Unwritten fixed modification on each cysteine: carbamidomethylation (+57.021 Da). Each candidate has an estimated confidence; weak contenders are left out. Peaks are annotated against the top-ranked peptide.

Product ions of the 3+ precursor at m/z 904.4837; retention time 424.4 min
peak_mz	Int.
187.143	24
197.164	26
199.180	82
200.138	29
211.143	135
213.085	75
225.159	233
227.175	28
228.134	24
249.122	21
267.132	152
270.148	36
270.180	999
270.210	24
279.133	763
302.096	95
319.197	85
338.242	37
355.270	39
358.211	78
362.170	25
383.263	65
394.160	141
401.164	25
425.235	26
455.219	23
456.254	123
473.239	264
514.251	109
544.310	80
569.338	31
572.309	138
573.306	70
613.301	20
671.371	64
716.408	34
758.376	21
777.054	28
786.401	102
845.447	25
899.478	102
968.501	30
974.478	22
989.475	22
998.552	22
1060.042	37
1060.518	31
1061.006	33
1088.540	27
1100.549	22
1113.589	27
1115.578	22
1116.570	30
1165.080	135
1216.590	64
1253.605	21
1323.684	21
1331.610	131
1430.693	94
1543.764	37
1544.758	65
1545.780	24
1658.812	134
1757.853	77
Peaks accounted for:
200.138: y2-H2O
270.180: b3
319.197: y3
355.270: a4
358.211: int(PLF)
362.170: int(FDV)
383.263: b4
456.254: y4
473.239: int(PLFD)
569.338: y5
572.309: int(PLFDV)
671.371: int(PLFDVV)
716.408: y6
845.447: y7
974.478: y8
1088.540: y9
1116.570: y19++
1165.080: y20++
1216.590: y10
1331.610: y11
1430.693: y12
1543.764: y13
1544.758: y13 isotope
1658.812: y14
1757.853: y15
Interpretation: GVLLPLFDVVDLVDQNEEFLHTAK
Est. probability: 0.99
Modified residues: none
Chemical formula: C125H195N29O38
Mass error: +2.8 ppm
Matched intensity: 50%
Bonds covered: 16 of 23
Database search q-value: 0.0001
Observed mass: 2710.429 Da

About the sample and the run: The specimen is from Trichoplax sp. H2. For digestion, trypsin was used. How were the spectra acquired? On Q Exactive, using HCD.